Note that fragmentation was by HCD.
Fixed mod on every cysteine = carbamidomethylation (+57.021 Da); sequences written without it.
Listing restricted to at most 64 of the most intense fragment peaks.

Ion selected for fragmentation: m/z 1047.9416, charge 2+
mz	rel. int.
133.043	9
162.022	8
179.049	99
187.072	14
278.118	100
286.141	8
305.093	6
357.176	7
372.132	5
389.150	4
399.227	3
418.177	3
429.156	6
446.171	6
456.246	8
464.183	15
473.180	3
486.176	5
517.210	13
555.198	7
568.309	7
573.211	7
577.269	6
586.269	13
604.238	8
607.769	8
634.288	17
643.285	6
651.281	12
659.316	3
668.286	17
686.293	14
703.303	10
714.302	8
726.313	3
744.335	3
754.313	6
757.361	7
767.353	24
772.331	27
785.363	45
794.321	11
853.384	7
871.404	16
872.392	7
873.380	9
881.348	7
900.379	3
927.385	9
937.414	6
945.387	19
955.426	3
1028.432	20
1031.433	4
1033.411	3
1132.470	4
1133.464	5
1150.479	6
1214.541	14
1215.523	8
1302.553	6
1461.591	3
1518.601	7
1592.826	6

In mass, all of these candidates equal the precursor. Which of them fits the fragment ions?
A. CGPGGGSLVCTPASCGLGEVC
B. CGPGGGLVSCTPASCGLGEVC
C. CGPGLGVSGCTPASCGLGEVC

Candidate A. Compare the matched b and y ions: 18 for A, 16 for B and 14 for C.

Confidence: high
Annotated peaks: {"y2": 278.118, "y1": 179.049, "b9": 785.363, "b9-H2O": 767.353, "b11-H2O": 1028.432, "b10": 945.387, "b8-H2O": 668.286, "y6": 634.288, "y4": 464.183, "b8": 686.293, "b13": 1214.541, "GE internal": 187.072, "PASCGL internal": 586.269, "y7": 794.321, "b10-H2O": 927.385, "a1": 133.043, "GEV internal": 286.141, "y8": 881.348, "TPAS internal": 357.176, "b16": 1518.601, "b7": 573.211, "b7-H2O": 555.198, "b5": 429.156, "y5": 577.269, "y4-H2O": 446.171, "y11": 1150.479, "SCG internal": 305.093, "b4": 372.132, "b6": 486.176, "y11-H2O": 1132.470, "y3-H2O": 389.150, "y10-H2O": 1031.433, "b15": 1461.591, "PASCG internal": 473.180, "SCGL internal": 418.177, "LGEV internal": 399.227}